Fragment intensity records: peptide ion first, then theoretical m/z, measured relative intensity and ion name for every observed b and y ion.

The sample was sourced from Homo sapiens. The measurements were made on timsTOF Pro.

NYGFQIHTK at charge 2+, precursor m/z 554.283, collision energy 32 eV
#1 248.160 ... 50 y2
#2 278.114 ... 47 b2
#3 385.219 ... 27 y3
#4 498.303 ... 50 y4
#5 626.362 ... 23 y5
#6 723.346 ... 17 b6
#7 773.430 ... 24 y6
#8 830.452 ... 100 y7
#9 961.453 ... 20 b8
#10 993.515 ... 9 y8

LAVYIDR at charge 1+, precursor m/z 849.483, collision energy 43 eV
#1 284.197 ... 41 b3
#2 447.260 ... 39 b4
#3 560.344 ... 29 b5
#4 566.293 ... 24 y4
#5 665.362 ... 100 y5

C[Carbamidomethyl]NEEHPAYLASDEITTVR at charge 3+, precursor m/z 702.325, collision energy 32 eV
#1 375.235 ... 60 y3
#2 404.123 ... 73 b3
#3 476.283 ... 78 y4
#4 501.193 ... 70 b8^2+
#5 533.166 ... 57 b4
#6 557.735 ... 90 b9^2+
#7 589.367 ... 13 y5
#8 593.253 ... 61 b10^2+
#9 636.769 ... 76 b11^2+
#10 670.225 ... 66 b5
#11 694.283 ... 64 b12^2+
#12 718.375 ... 66 y13^2+
#13 718.409 ... 41 y6
#14 758.804 ... 99 b13^2+
#15 833.436 ... 100 y7
#16 838.315 ... 56 b7
#17 865.870 ... 36 b15^2+
#18 915.947 ... 60 y16^2+
#19 920.468 ... 63 y8
#20 991.505 ... 83 y9
#21 1001.378 ... 72 b8
#22 1104.589 ... 50 y10
#23 1114.462 ... 35 b9

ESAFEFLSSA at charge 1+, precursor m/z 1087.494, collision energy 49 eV
#1 264.119 ... 62 y3
#2 435.187 ... 49 b4
#3 524.271 ... 45 y5
#4 564.230 ... 100 b5
#5 653.314 ... 47 y6
#6 711.298 ... 50 b6
#7 800.383 ... 65 y7
#8 824.383 ... 59 b7
#9 911.415 ... 32 b8
#10 998.447 ... 63 b9

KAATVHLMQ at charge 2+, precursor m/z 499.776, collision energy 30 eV
#1 278.117 ... 49 y2
#2 372.224 ... 100 b4
#3 391.201 ... 55 y3
#4 471.293 ... 88 b5
#5 528.260 ... 48 y4
#6 608.352 ... 44 b6
#7 627.328 ... 54 y5
#8 721.436 ... 56 b7
#9 728.376 ... 53 y6
#10 799.413 ... 27 y7
#11 852.476 ... 14 b8
#12 870.450 ... 52 y8

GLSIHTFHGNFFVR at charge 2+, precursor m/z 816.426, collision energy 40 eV
#1 274.187 ... 69 y2
#2 371.229 ... 38 b4
#3 421.256 ... 69 y3
#4 508.288 ... 100 b5
#5 609.336 ... 28 b6
#6 682.367 ... 35 y5
#7 739.389 ... 59 y6
#8 756.404 ... 35 b7
#9 876.448 ... 44 y7
#10 893.463 ... 21 b8
#11 1023.516 ... 33 y8
#12 1124.564 ... 48 y9
#13 1211.596 ... 12 b11
#14 1261.623 ... 20 y10
#15 1461.739 ... 21 y12

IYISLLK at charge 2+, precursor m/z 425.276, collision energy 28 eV
#1 260.197 ... 28 y2
#2 277.155 ... 15 b2
#3 373.281 ... 47 y3
#4 390.239 ... 11 b3
#5 460.313 ... 32 y4
#6 477.271 ... 20 b4
#7 573.397 ... 65 y5
#8 590.355 ... 9 b5
#9 736.460 ... 100 y6

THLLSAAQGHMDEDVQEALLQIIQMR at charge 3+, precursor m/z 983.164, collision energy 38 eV
#1 352.198 ... 85 b3
#2 434.218 ... 48 y3
#3 508.767 ... 16 b10^2+
#4 547.302 ... 54 y4
#5 552.314 ... 27 b5
#6 631.801 ... 20 b12^2+
#7 671.879 ... 92 y11^2+
#8 753.836 ... 87 b14^2+
#9 788.445 ... 64 y6
#10 867.399 ... 51 b16^2+
#11 879.468 ... 100 b9
#12 967.439 ... 62 b18^2+
#13 1014.613 ... 68 y8
#14 1023.981 ... 49 b19^2+
#15 1035.011 ... 49 y17^2+
#16 1063.522 ... 64 y18^2+
#17 1080.523 ... 67 b20^2+
#18 1085.650 ... 75 y9
#19 1144.552 ... 47 b21^2+
#20 1201.094 ... 58 b22^2+
#21 1214.693 ... 65 y10

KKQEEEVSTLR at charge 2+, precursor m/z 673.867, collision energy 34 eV
#1 257.197 ... 95 b2
#2 476.283 ... 65 y4
#3 514.298 ... 82 b4
#4 575.351 ... 52 y5
#5 704.394 ... 33 y6
#6 833.436 ... 83 y7
#7 962.479 ... 56 y8
#8 1090.537 ... 100 y9

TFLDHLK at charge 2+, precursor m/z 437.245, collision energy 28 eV
#1 260.197 ... 56 y2
#2 397.256 ... 100 y3
#3 477.234 ... 60 b4
#4 512.283 ... 55 y4
#5 614.293 ... 7 b5
#6 625.367 ... 62 y5
#7 772.435 ... 77 y6

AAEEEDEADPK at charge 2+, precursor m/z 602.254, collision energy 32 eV
#1 244.166 ... 85 y2
#2 272.124 ... 74 b3
#3 530.209 ... 46 b5
#4 559.272 ... 57 y5
#5 674.299 ... 100 y6
#6 803.342 ... 49 y7
#7 932.384 ... 39 y8
#8 1061.427 ... 55 y9
#9 1132.464 ... 59 y10

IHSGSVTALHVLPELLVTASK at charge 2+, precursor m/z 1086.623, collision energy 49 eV
#1 682.352 ... 34 b7
#2 753.389 ... 88 b8
#3 866.473 ... 100 b9
#4 957.562 ... 51 y9
#5 1003.532 ... 82 b10
#6 1070.646 ... 55 y10
#7 1102.600 ... 62 b11
#8 1169.714 ... 59 y11

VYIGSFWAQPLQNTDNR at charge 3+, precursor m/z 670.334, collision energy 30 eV
#1 289.162 ... 100 y2
#2 433.245 ... 74 b4
#3 479.241 ... 99 y8^2+
#4 505.237 ... 64 y4
#5 619.279 ... 54 y5
#6 747.338 ... 57 y6
#7 860.422 ... 47 y7
#8 924.461 ... 17 b8
#9 957.475 ... 66 y8
#10 1052.520 ... 29 b9

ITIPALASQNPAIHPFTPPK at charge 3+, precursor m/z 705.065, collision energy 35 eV
#1 341.218 ... 38 y3
#2 442.266 ... 100 y4
#3 686.387 ... 52 y6
#4 717.380 ... 76 y13^2+
#5 752.899 ... 83 y14^2+
#6 823.446 ... 44 y7
#7 844.960 ... 46 y16^2+
#8 893.486 ... 61 y17^2+
#9 936.530 ... 53 y8
#10 1104.620 ... 33 y10
#11 1106.620 ... 65 b11